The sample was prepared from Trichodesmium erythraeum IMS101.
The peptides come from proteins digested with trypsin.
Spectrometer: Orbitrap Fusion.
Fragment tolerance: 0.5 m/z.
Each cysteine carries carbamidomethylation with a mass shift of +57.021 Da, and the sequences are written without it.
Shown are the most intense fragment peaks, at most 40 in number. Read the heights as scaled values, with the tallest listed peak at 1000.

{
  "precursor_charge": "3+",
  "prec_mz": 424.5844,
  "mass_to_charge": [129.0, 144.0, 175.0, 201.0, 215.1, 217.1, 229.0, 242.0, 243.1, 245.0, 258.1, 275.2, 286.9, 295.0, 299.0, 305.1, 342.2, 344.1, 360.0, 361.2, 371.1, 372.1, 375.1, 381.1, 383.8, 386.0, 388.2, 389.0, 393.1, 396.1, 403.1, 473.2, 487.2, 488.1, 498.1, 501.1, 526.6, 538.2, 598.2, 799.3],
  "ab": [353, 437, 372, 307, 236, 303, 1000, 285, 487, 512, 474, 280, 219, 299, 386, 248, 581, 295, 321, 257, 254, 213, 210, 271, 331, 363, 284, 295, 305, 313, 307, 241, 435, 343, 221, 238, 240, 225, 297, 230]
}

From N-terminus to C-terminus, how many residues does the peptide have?
Number of residues: 11.

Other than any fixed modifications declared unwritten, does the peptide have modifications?
No, none to report.

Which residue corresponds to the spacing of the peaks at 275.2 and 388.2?
For a gap of 113.0, the match is leucine or isoleucine (L/I), with residue mass 113.1.

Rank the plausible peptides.
VELMLAQVLQK (prob. 0.99)

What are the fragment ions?
- 129.0: y1-H2O
- 201.0: a2
- 229.0: b2
- 275.2: y2
- 342.2: b3
- 344.1: y6^2+
- 371.1: y3-NH3
- 388.2: y3
- 393.1: b7^2+
- 473.2: b4
- 487.2: y4
- 799.3: y7